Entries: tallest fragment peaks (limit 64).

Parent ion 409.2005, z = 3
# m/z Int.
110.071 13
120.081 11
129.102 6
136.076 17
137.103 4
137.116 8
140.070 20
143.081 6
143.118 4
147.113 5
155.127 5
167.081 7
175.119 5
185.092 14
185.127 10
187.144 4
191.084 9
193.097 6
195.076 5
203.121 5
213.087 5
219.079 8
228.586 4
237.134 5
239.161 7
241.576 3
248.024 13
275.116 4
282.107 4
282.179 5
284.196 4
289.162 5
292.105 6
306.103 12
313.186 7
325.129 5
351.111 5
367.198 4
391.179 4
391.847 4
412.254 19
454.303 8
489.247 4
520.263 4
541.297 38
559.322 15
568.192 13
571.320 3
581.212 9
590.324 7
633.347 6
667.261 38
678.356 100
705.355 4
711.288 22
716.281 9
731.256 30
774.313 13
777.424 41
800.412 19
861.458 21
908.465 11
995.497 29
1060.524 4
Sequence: ETSMVHELNR[+10.0083]
P(correct): 0.99
Calculated mass: 1224.5796 Da | Error: +0.0 ppm | Matched intensity: 36% | Backbone bonds with an ion: 7 of 9 | Taxon: Homo sapiens | Precursor neutral mass: 1224.580 Da
Fragment assignments:
110.071 → immonium H
185.127 → y1
213.087 → b2-H2O
412.254 → y3
489.247 → y8-H2O²⁺
541.297 → y4
678.356 → y5
777.424 → y6
908.465 → y7
995.497 → y8

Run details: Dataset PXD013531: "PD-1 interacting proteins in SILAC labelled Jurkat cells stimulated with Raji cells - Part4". The sample comes from Homo sapiens. Sample conditions: strain: Jurkat T cells with heavy-labelled Raji B cells; material: PD-1-OST affinity-purified complexes from cell lysate; extract: Strep-Tactin affinity purification. The protease here was trypsin. The peptides were measured on Orbitrap Fusion Lumos. These are deconvoluted peaks, so an ion of higher charge, the precursor included, can appear at its 1+ m/z.